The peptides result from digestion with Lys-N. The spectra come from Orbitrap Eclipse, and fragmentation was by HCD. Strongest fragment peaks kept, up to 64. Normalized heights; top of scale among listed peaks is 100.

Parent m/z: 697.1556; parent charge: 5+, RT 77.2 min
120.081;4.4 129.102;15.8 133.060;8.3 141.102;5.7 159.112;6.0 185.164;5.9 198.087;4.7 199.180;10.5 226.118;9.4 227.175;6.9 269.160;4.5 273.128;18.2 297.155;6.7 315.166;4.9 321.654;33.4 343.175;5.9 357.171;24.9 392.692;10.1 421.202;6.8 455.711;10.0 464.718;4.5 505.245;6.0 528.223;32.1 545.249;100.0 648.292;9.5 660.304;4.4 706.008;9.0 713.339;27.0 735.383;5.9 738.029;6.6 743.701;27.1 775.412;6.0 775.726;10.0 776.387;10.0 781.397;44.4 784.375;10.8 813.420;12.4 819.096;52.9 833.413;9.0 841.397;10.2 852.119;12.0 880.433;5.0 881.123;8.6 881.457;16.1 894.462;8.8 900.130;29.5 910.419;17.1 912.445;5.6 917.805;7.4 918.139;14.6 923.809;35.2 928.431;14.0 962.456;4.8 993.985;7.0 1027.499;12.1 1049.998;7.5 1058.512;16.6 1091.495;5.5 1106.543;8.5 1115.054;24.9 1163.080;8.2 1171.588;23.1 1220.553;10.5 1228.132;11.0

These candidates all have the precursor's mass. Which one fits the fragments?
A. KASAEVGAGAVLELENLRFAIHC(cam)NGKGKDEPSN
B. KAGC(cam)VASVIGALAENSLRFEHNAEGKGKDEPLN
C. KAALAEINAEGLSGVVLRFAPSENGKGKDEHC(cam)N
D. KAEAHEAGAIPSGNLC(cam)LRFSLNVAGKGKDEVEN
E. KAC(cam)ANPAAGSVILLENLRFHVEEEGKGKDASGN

E - KAC(cam)ANPAAGSVILLENLRFHVEEEGKGKDASGN. b and y ions matched in the spectrum: 1 for A, 3 for B, 2 for C, 1 for D and 32 for E.

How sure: 0.99
Interpreted peaks: y1 at 133.06; y7 at 648.29; y8 at 776.39; y9 at 833.41; y10 at 962.46; y11 at 1091.50; y13^2 at 660.30; y18^2 at 993.99; y19^2 at 1058.51; y19^3 at 706.01; y20^2 at 1115.05; y20^3 at 743.70; y21^2 at 1171.59; y21^3 at 781.40; y22^2 at 1228.13; y22^3 at 819.10; y23^3 at 852.12; y24^3 at 881.12; y25^3 at 900.13; y26^3 at 923.81; b5 at 545.25; b5^2 at 273.13; b6^2 at 321.65; b7 at 713.34; b7^2 at 357.17; b8 at 784.38; b8^2 at 392.69; b9 at 841.40; b9^2 at 421.20; b10 at 928.43; b10^2 at 464.72; b11 at 1027.50; y19-NH3^2 at 1050.00; y20-NH3^2 at 1106.54; y21-NH3^2 at 1163.08; b5-NH3 at 528.22; b10-H2O at 910.42; b10-H2O^2 at 455.71; b11-H2O^2 at 505.25; int IL-CO at 199.18; int IL at 227.18; int PAAG at 297.16; int EGK at 315.17; Imm-F at 120.08; y24^3 13C at 881.46